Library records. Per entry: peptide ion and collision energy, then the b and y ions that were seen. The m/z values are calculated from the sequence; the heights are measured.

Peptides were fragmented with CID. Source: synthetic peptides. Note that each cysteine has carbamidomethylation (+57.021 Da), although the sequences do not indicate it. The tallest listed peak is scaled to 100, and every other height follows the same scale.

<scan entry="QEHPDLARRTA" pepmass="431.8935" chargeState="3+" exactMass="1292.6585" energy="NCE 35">
<ions>
<Peak moz="174.11" RelativeIntensity="1" ion="y3++"/>
<Peak moz="191.10" RelativeIntensity="1" ion="y2+"/>
<Peak moz="198.09" RelativeIntensity="1" ion="b3++"/>
<Peak moz="258.11" RelativeIntensity="4" ion="b2+"/>
<Peak moz="287.67" RelativeIntensity="1" ion="y5++"/>
<Peak moz="344.22" RelativeIntensity="92" ion="y6++"/>
<Peak moz="347.20" RelativeIntensity="2" ion="y3+"/>
<Peak moz="395.17" RelativeIntensity="6" ion="b3+"/>
<Peak moz="401.73" RelativeIntensity="10" ion="y7++"/>
<Peak moz="450.26" RelativeIntensity="100" ion="y8++"/>
<Peak moz="474.24" RelativeIntensity="2" ion="b8++"/>
<Peak moz="503.30" RelativeIntensity="1" ion="y4+"/>
<Peak moz="518.79" RelativeIntensity="42" ion="y9++"/>
<Peak moz="552.29" RelativeIntensity="1" ion="b9++"/>
<Peak moz="574.34" RelativeIntensity="5" ion="y5+"/>
<Peak moz="583.31" RelativeIntensity="29" ion="y10++"/>
<Peak moz="602.81" RelativeIntensity="6" ion="b10++"/>
<Peak moz="607.25" RelativeIntensity="3" ion="b5+"/>
</ions>
</scan>

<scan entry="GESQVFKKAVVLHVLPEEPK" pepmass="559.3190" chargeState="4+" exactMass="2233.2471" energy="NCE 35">
<ions>
<Peak moz="187.07" RelativeIntensity="5" ion="b2+"/>
<Peak moz="187.11" RelativeIntensity="5" ion="y3++"/>
<Peak moz="244.17" RelativeIntensity="19" ion="y2+"/>
<Peak moz="274.10" RelativeIntensity="1" ion="b3+"/>
<Peak moz="300.16" RelativeIntensity="8" ion="y5++"/>
<Peak moz="302.17" RelativeIntensity="1" ion="b8+++"/>
<Peak moz="316.84" RelativeIntensity="1" ion="y8+++"/>
<Peak moz="373.21" RelativeIntensity="2" ion="y3+"/>
<Peak moz="388.70" RelativeIntensity="1" ion="b7++"/>
<Peak moz="402.16" RelativeIntensity="1" ion="b4+"/>
<Peak moz="406.23" RelativeIntensity="1" ion="y7++"/>
<Peak moz="420.58" RelativeIntensity="1" ion="y11+++"/>
<Peak moz="429.59" RelativeIntensity="1" ion="b12+++"/>
<Peak moz="444.26" RelativeIntensity="1" ion="y12+++"/>
<Peak moz="475.27" RelativeIntensity="91" ion="b13+++"/>
<Peak moz="486.96" RelativeIntensity="4" ion="y13+++"/>
<Peak moz="488.27" RelativeIntensity="5" ion="b9++"/>
<Peak moz="501.23" RelativeIntensity="2" ion="b5+"/>
<Peak moz="502.25" RelativeIntensity="7" ion="y4+"/>
<Peak moz="529.66" RelativeIntensity="4" ion="y14+++"/>
<Peak moz="537.80" RelativeIntensity="3" ion="b10++"/>
<Peak moz="545.99" RelativeIntensity="21" ion="b15+++"/>
<Peak moz="578.34" RelativeIntensity="4" ion="b16+++"/>
<Peak moz="578.68" RelativeIntensity="4" ion="y15+++"/>
<Peak moz="580.84" RelativeIntensity="3" ion="y10++"/>
<Peak moz="587.33" RelativeIntensity="2" ion="b11++"/>
<Peak moz="599.30" RelativeIntensity="72" ion="y5+"/>
<Peak moz="611.70" RelativeIntensity="4" ion="y16+++"/>
<Peak moz="621.36" RelativeIntensity="12" ion="b17+++"/>
<Peak moz="630.37" RelativeIntensity="10" ion="y11++"/>
<Peak moz="643.88" RelativeIntensity="9" ion="b12++"/>
<Peak moz="648.30" RelativeIntensity="7" ion="b6+"/>
<Peak moz="665.89" RelativeIntensity="11" ion="y12++"/>
<Peak moz="696.72" RelativeIntensity="1" ion="b19+++"/>
<Peak moz="712.39" RelativeIntensity="100" ion="y6+"/>
<Peak moz="712.41" RelativeIntensity="100" ion="b13++"/>
<Peak moz="726.42" RelativeIntensity="4" ion="y19+++"/>
<Peak moz="729.94" RelativeIntensity="6" ion="y13++"/>
<Peak moz="761.94" RelativeIntensity="34" ion="b14++"/>
<Peak moz="776.39" RelativeIntensity="2" ion="b7+"/>
<Peak moz="793.99" RelativeIntensity="1" ion="y14++"/>
<Peak moz="811.46" RelativeIntensity="13" ion="y7+"/>
<Peak moz="818.48" RelativeIntensity="57" ion="b15++"/>
<Peak moz="867.01" RelativeIntensity="1" ion="b16++"/>
<Peak moz="867.52" RelativeIntensity="2" ion="y15++"/>
<Peak moz="904.49" RelativeIntensity="2" ion="b8+"/>
<Peak moz="917.05" RelativeIntensity="2" ion="y16++"/>
<Peak moz="931.53" RelativeIntensity="13" ion="b17++"/>
<Peak moz="948.51" RelativeIntensity="2" ion="y8+"/>
<Peak moz="975.53" RelativeIntensity="1" ion="b9+"/>
<Peak moz="981.08" RelativeIntensity="1" ion="y17++"/>
<Peak moz="996.05" RelativeIntensity="3" ion="b18++"/>
<Peak moz="1024.60" RelativeIntensity="1" ion="y18++"/>
<Peak moz="1044.58" RelativeIntensity="1" ion="b19++"/>
<Peak moz="1061.60" RelativeIntensity="1" ion="y9+"/>
<Peak moz="1074.59" RelativeIntensity="1" ion="b10+"/>
<Peak moz="1160.67" RelativeIntensity="1" ion="y10+"/>
<Peak moz="1173.66" RelativeIntensity="1" ion="b11+"/>
<Peak moz="1286.75" RelativeIntensity="1" ion="b12+"/>
</ions>
</scan>

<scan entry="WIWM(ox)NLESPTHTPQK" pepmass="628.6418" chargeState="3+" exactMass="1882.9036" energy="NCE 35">
<ions>
<Peak moz="237.14" RelativeIntensity="1" ion="y4++"/>
<Peak moz="275.17" RelativeIntensity="1" ion="y2+"/>
<Peak moz="300.17" RelativeIntensity="8" ion="b2+"/>
<Peak moz="305.67" RelativeIntensity="1" ion="y5++"/>
<Peak moz="372.22" RelativeIntensity="2" ion="y3+"/>
<Peak moz="404.72" RelativeIntensity="2" ion="y7++"/>
<Peak moz="448.24" RelativeIntensity="12" ion="y8++"/>
<Peak moz="473.27" RelativeIntensity="7" ion="y4+"/>
<Peak moz="486.25" RelativeIntensity="2" ion="b3+"/>
<Peak moz="512.76" RelativeIntensity="3" ion="y9++"/>
<Peak moz="569.30" RelativeIntensity="3" ion="y10++"/>
<Peak moz="610.33" RelativeIntensity="14" ion="y5+"/>
<Peak moz="626.32" RelativeIntensity="1" ion="y11++"/>
<Peak moz="633.29" RelativeIntensity="1" ion="b4+"/>
<Peak moz="699.84" RelativeIntensity="8" ion="y12++"/>
<Peak moz="706.33" RelativeIntensity="1" ion="b11++"/>
<Peak moz="711.38" RelativeIntensity="1" ion="y6+"/>
<Peak moz="747.33" RelativeIntensity="2" ion="b5+"/>
<Peak moz="792.88" RelativeIntensity="100" ion="y13++"/>
<Peak moz="805.38" RelativeIntensity="1" ion="b13++"/>
<Peak moz="808.43" RelativeIntensity="2" ion="y7+"/>
<Peak moz="849.42" RelativeIntensity="9" ion="y14++"/>
<Peak moz="860.41" RelativeIntensity="2" ion="b6+"/>
<Peak moz="869.41" RelativeIntensity="2" ion="b14++"/>
<Peak moz="895.46" RelativeIntensity="2" ion="y8+"/>
<Peak moz="989.45" RelativeIntensity="2" ion="b7+"/>
<Peak moz="1024.51" RelativeIntensity="1" ion="y9+"/>
<Peak moz="1076.49" RelativeIntensity="1" ion="b8+"/>
<Peak moz="1137.59" RelativeIntensity="1" ion="y10+"/>
<Peak moz="1173.54" RelativeIntensity="1" ion="b9+"/>
<Peak moz="1251.63" RelativeIntensity="1" ion="y11+"/>
</ions>
</scan>

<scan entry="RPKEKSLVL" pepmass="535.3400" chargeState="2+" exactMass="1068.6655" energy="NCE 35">
<ions>
<Peak moz="231.17" RelativeIntensity="3" ion="y2+"/>
<Peak moz="254.16" RelativeIntensity="3" ion="b2+"/>
<Peak moz="256.15" RelativeIntensity="1" ion="b4++"/>
<Peak moz="280.19" RelativeIntensity="1" ion="y5++"/>
<Peak moz="320.20" RelativeIntensity="1" ion="b5++"/>
<Peak moz="344.25" RelativeIntensity="1" ion="y3+"/>
<Peak moz="363.72" RelativeIntensity="2" ion="b6++"/>
<Peak moz="382.26" RelativeIntensity="1" ion="b3+"/>
<Peak moz="408.76" RelativeIntensity="1" ion="y7++"/>
<Peak moz="420.26" RelativeIntensity="14" ion="b7++"/>
<Peak moz="469.79" RelativeIntensity="100" ion="b8++"/>
<Peak moz="559.38" RelativeIntensity="1" ion="y5+"/>
<Peak moz="639.39" RelativeIntensity="3" ion="b5+"/>
<Peak moz="688.42" RelativeIntensity="1" ion="y6+"/>
<Peak moz="726.43" RelativeIntensity="2" ion="b6+"/>
<Peak moz="816.52" RelativeIntensity="1" ion="y7+"/>
<Peak moz="839.51" RelativeIntensity="5" ion="b7+"/>
<Peak moz="913.57" RelativeIntensity="1" ion="y8+"/>
<Peak moz="938.58" RelativeIntensity="1" ion="b8+"/>
</ions>
</scan>

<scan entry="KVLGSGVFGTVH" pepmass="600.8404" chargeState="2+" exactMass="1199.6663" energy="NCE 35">
<ions>
<Peak moz="228.17" RelativeIntensity="8" ion="b2+"/>
<Peak moz="255.15" RelativeIntensity="7" ion="y2+"/>
<Peak moz="321.20" RelativeIntensity="1" ion="b7++"/>
<Peak moz="330.18" RelativeIntensity="1" ion="y6++"/>
<Peak moz="341.25" RelativeIntensity="12" ion="b3+"/>
<Peak moz="356.19" RelativeIntensity="4" ion="y3+"/>
<Peak moz="398.28" RelativeIntensity="5" ion="b4+"/>
<Peak moz="402.21" RelativeIntensity="1" ion="y8++"/>
<Peak moz="413.21" RelativeIntensity="15" ion="y4+"/>
<Peak moz="423.25" RelativeIntensity="1" ion="b9++"/>
<Peak moz="485.31" RelativeIntensity="9" ion="b5+"/>
<Peak moz="487.26" RelativeIntensity="3" ion="y10++"/>
<Peak moz="523.31" RelativeIntensity="1" ion="b11++"/>
<Peak moz="536.79" RelativeIntensity="6" ion="y11++"/>
<Peak moz="542.33" RelativeIntensity="8" ion="b6+"/>
<Peak moz="560.28" RelativeIntensity="34" ion="y5+"/>
<Peak moz="641.40" RelativeIntensity="18" ion="b7+"/>
<Peak moz="659.35" RelativeIntensity="7" ion="y6+"/>
<Peak moz="716.37" RelativeIntensity="23" ion="y7+"/>
<Peak moz="788.47" RelativeIntensity="14" ion="b8+"/>
<Peak moz="803.40" RelativeIntensity="18" ion="y8+"/>
<Peak moz="845.49" RelativeIntensity="4" ion="b9+"/>
<Peak moz="860.43" RelativeIntensity="61" ion="y9+"/>
<Peak moz="946.54" RelativeIntensity="13" ion="b10+"/>
<Peak moz="973.51" RelativeIntensity="100" ion="y10+"/>
<Peak moz="1045.60" RelativeIntensity="94" ion="b11+"/>
<Peak moz="1072.58" RelativeIntensity="45" ion="y11+"/>
</ions>
</scan>

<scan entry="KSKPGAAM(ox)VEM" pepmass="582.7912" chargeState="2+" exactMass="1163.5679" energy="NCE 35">
<ions>
<Peak moz="216.13" RelativeIntensity="14" ion="b2+"/>
<Peak moz="279.10" RelativeIntensity="5" ion="y2+"/>
<Peak moz="320.69" RelativeIntensity="1" ion="b7++"/>
<Peak moz="344.23" RelativeIntensity="18" ion="b3+"/>
<Peak moz="378.17" RelativeIntensity="5" ion="y3+"/>
<Peak moz="394.21" RelativeIntensity="3" ion="b8++"/>
<Peak moz="441.28" RelativeIntensity="4" ion="b4+"/>
<Peak moz="443.74" RelativeIntensity="12" ion="b9++"/>
<Peak moz="475.23" RelativeIntensity="2" ion="y9++"/>
<Peak moz="498.30" RelativeIntensity="2" ion="b5+"/>
<Peak moz="508.27" RelativeIntensity="100" ion="b10++"/>
<Peak moz="518.74" RelativeIntensity="16" ion="y10++"/>
<Peak moz="525.20" RelativeIntensity="6" ion="y4+"/>
<Peak moz="569.34" RelativeIntensity="10" ion="b6+"/>
<Peak moz="596.24" RelativeIntensity="1" ion="y5+"/>
<Peak moz="640.38" RelativeIntensity="11" ion="b7+"/>
<Peak moz="667.28" RelativeIntensity="1" ion="y6+"/>
<Peak moz="724.30" RelativeIntensity="4" ion="y7+"/>
<Peak moz="787.41" RelativeIntensity="14" ion="b8+"/>
<Peak moz="821.35" RelativeIntensity="54" ion="y8+"/>
<Peak moz="886.48" RelativeIntensity="23" ion="b9+"/>
<Peak moz="949.45" RelativeIntensity="9" ion="y9+"/>
<Peak moz="1015.52" RelativeIntensity="6" ion="b10+"/>
<Peak moz="1036.48" RelativeIntensity="35" ion="y10+"/>
</ions>
</scan>

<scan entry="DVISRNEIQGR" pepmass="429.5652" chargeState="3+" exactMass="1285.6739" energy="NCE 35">
<ions>
<Peak moz="180.60" RelativeIntensity="1" ion="y3++"/>
<Peak moz="215.10" RelativeIntensity="18" ion="b2+"/>
<Peak moz="232.14" RelativeIntensity="1" ion="y2+"/>
<Peak moz="286.16" RelativeIntensity="1" ion="b5++"/>
<Peak moz="301.67" RelativeIntensity="1" ion="y5++"/>
<Peak moz="328.19" RelativeIntensity="4" ion="b3+"/>
<Peak moz="343.19" RelativeIntensity="1" ion="b6++"/>
<Peak moz="358.69" RelativeIntensity="8" ion="y6++"/>
<Peak moz="360.20" RelativeIntensity="10" ion="y3+"/>
<Peak moz="415.22" RelativeIntensity="1" ion="b4+"/>
<Peak moz="464.25" RelativeIntensity="3" ion="b8++"/>
<Peak moz="473.28" RelativeIntensity="4" ion="y4+"/>
<Peak moz="536.80" RelativeIntensity="100" ion="y9++"/>
<Peak moz="571.32" RelativeIntensity="1" ion="b5+"/>
<Peak moz="586.33" RelativeIntensity="1" ion="y10++"/>
<Peak moz="602.33" RelativeIntensity="1" ion="y5+"/>
<Peak moz="685.36" RelativeIntensity="1" ion="b6+"/>
<Peak moz="716.37" RelativeIntensity="1" ion="y6+"/>
<Peak moz="814.41" RelativeIntensity="2" ion="b7+"/>
<Peak moz="927.49" RelativeIntensity="1" ion="b8+"/>
</ions>
</scan>

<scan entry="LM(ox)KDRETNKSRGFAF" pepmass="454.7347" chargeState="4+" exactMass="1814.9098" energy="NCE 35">
<ions>
<Peak moz="166.09" RelativeIntensity="30" ion="y1+"/>
<Peak moz="195.11" RelativeIntensity="1" ion="b3++"/>
<Peak moz="220.79" RelativeIntensity="1" ion="b5+++"/>
<Peak moz="237.12" RelativeIntensity="4" ion="y2+"/>
<Peak moz="261.13" RelativeIntensity="4" ion="b2+"/>
<Peak moz="263.80" RelativeIntensity="1" ion="b6+++"/>
<Peak moz="271.49" RelativeIntensity="1" ion="y7+++"/>
<Peak moz="297.48" RelativeIntensity="1" ion="b7+++"/>
<Peak moz="299.16" RelativeIntensity="1" ion="y5++"/>
<Peak moz="309.50" RelativeIntensity="1" ion="y8+++"/>
<Peak moz="330.68" RelativeIntensity="1" ion="b5++"/>
<Peak moz="342.68" RelativeIntensity="1" ion="y6++"/>
<Peak moz="378.20" RelativeIntensity="1" ion="b9+++"/>
<Peak moz="384.19" RelativeIntensity="1" ion="y3+"/>
<Peak moz="386.20" RelativeIntensity="2" ion="y10+++"/>
<Peak moz="395.20" RelativeIntensity="4" ion="b6++"/>
<Peak moz="406.72" RelativeIntensity="29" ion="y7++"/>
<Peak moz="441.21" RelativeIntensity="3" ion="y4+"/>
<Peak moz="476.57" RelativeIntensity="6" ion="y12+++"/>
<Peak moz="478.25" RelativeIntensity="2" ion="b12+++"/>
<Peak moz="502.75" RelativeIntensity="5" ion="b8++"/>
<Peak moz="504.25" RelativeIntensity="9" ion="b4+"/>
<Peak moz="514.27" RelativeIntensity="9" ion="y9++"/>
<Peak moz="527.27" RelativeIntensity="23" ion="b13+++"/>
<Peak moz="566.79" RelativeIntensity="8" ion="b9++"/>
<Peak moz="568.28" RelativeIntensity="100" ion="y14+++"/>
<Peak moz="578.79" RelativeIntensity="1" ion="y10++"/>
<Peak moz="597.31" RelativeIntensity="2" ion="y5+"/>
<Peak moz="610.31" RelativeIntensity="1" ion="b10++"/>
<Peak moz="656.84" RelativeIntensity="2" ion="y11++"/>
<Peak moz="660.35" RelativeIntensity="2" ion="b5+"/>
<Peak moz="684.35" RelativeIntensity="5" ion="y6+"/>
<Peak moz="688.36" RelativeIntensity="1" ion="b11++"/>
<Peak moz="714.35" RelativeIntensity="1" ion="y12++"/>
<Peak moz="716.87" RelativeIntensity="1" ion="b12++"/>
<Peak moz="778.40" RelativeIntensity="1" ion="y13++"/>
<Peak moz="789.39" RelativeIntensity="1" ion="b6+"/>
<Peak moz="790.40" RelativeIntensity="2" ion="b13++"/>
<Peak moz="812.44" RelativeIntensity="1" ion="y7+"/>
<Peak moz="890.44" RelativeIntensity="1" ion="b7+"/>
<Peak moz="926.48" RelativeIntensity="1" ion="y8+"/>
<Peak moz="1004.48" RelativeIntensity="1" ion="b8+"/>
</ions>
</scan>